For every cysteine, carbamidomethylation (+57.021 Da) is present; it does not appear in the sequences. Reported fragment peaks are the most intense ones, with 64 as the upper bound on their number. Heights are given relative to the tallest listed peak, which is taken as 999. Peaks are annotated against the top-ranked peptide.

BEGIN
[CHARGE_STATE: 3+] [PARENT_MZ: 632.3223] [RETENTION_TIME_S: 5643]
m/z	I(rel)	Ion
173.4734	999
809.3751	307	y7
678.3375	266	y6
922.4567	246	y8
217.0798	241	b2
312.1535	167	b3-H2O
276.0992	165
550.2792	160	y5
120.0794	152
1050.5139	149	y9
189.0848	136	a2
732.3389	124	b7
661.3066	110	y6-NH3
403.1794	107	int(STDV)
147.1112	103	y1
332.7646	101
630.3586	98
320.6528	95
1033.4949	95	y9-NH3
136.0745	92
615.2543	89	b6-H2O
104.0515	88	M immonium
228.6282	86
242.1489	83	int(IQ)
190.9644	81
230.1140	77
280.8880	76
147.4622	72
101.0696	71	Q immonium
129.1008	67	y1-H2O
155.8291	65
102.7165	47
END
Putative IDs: {"DTLSTDVIQLMQTSTNK": "secure, 99%"}
Elemental formula: C78H135N21O31S | Error: +5.1 ppm | Protein's organism: Labeo rohita | Order not shown by the fragments: D1-T2, L3-V7, T13-N16

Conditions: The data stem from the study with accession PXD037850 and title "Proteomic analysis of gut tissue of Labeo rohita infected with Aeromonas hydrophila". Species: Labeo rohita. Proteomic comparison of intestine tissue of Labeo rohita (rohu) infected with Aeromonas hydrophila versus PBS-injected controls, sampled 48 hours after challenge. Label-free discovery proteomics on four pooled samples per group, with targeted SRM validation. Conditions of this sample: material: intestine tissue; treatment: vehicle (PBS injection); time: 48 hours post infection. The peptides result from digestion with trypsin. Instrument: Orbitrap Fusion; fragmentation: HCD.